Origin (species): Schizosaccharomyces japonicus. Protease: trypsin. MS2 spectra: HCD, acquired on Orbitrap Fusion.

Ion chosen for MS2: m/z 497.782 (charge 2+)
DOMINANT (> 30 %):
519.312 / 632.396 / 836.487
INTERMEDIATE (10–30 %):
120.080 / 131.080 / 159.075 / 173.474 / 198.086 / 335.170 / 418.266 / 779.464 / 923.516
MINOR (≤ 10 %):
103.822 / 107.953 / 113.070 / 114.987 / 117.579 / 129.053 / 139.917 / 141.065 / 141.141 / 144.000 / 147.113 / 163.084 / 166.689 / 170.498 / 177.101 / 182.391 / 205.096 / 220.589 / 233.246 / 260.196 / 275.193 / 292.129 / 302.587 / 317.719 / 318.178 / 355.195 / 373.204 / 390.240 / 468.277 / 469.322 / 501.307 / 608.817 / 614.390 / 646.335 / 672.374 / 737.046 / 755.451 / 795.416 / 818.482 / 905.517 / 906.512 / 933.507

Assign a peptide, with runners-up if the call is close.
ASGFLTGTIK - very strong, 99%

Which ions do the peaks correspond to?
147.11 is y1, 260.20 is y2, 418.27 is y4, 519.31 is y5, 632.40 is y6, 779.46 is y7, 390.24 is y7^2, 836.49 is y8, 923.52 is y9, 159.08 is b2, 501.31 is y5-18, 614.39 is y6-18, 818.48 is y8-18, 141.07 is b2-18, 198.09 is b3-18, 131.08 is a2, 177.10 is int GF-28, 205.10 is int GF, 292.13 is int SGF, 318.18 is int GFL, 373.20 is int LTGT, 120.08 is immonium F

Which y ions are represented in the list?
y1, y2, y4, y5, y6, y7, y8 and y9.

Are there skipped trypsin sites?
Count: 0.

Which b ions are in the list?
b2.

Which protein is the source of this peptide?
Pyridoxal reductase (SJAG_01543, B6JY84), residues 208 to 217.